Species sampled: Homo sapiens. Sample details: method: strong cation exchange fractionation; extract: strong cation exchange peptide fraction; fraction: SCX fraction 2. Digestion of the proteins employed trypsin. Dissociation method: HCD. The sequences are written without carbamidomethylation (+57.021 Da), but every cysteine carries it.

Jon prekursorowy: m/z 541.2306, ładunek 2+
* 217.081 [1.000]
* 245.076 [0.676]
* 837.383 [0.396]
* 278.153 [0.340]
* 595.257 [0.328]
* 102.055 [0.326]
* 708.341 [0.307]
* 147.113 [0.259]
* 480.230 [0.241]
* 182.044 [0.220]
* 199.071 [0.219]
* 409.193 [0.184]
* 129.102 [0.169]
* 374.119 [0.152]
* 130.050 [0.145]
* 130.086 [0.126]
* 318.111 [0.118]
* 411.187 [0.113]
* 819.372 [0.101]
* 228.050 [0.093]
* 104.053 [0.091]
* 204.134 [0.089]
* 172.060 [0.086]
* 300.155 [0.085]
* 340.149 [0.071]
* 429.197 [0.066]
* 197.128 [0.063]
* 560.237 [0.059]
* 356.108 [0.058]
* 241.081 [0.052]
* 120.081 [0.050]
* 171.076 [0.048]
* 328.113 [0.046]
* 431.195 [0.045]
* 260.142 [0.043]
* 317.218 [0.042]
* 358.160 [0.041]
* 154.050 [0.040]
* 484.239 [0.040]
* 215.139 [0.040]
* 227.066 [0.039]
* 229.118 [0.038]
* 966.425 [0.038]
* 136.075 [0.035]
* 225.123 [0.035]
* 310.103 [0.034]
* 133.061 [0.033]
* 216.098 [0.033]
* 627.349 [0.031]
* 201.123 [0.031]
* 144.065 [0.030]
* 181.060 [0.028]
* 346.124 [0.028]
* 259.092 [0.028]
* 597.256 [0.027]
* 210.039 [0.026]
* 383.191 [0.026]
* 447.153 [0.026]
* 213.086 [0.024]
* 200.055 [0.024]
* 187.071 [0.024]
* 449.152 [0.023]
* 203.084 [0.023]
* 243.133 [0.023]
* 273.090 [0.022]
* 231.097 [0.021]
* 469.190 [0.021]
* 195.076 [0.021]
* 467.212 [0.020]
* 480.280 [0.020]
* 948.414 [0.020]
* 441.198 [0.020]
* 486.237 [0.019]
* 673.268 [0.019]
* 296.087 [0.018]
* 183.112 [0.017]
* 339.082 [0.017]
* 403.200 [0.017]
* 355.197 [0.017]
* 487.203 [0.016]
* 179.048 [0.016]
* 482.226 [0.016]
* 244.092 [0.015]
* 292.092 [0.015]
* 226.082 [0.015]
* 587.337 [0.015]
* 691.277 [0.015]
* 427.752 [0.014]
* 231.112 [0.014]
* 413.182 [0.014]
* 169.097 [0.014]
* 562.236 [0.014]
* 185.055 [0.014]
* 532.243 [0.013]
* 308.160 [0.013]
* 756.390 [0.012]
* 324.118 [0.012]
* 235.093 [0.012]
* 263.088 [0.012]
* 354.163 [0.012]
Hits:
1) N[Deamidated]EELDAMMK (very high, 99%)
Calculated monoisotopic mass: 1080.4467 Da; Error: -0.1 ppm; Explained intensity: 74%; Backbone bonds with an ion: 8 of 8; Source protein: Myosin regulatory light chain 11 (MYL11, Q96A32); Organism: Homo sapiens; Neutral mass: 1080.447 Da; Residues whose order the peaks leave open: none
Annotated peaks:
y1	147.11
y2	278.15
y3	409.19
y4	480.23
y5	595.26
y6	708.34
y7	837.38
y8	966.43
b2	245.08
b3	374.12
b4	487.20
b6	673.27
y1-H2O	129.10
y1-NH3	130.09
y2-H2O	260.14
y7-H2O	819.37
y8-H2O	948.41
b2-H2O	227.07
b2-NH3	228.05
b3-H2O	356.11
b4-H2O	469.19
a2	217.08
a3	346.12
int(DA)	187.07
int(LD-CO)	201.12
int(AM)	203.08
int(EL-CO)	215.14
int(EL-H2O)	225.12
int(LD)	229.12
int(EE-CO)	231.10
int(MM-CO)	235.09
int(EE-H2O)	241.08
int(EL)	243.13
int(EE)	259.09
int(MM)	263.09
int(LDA)	300.16
int(DAM)	318.11
int(ELD-H2O)	340.15
int(ELD)	358.16
int(ELDA)	429.20
int(LDAM)	431.20
int(DAMM)	449.15
immonium E	102.06
immonium M	104.05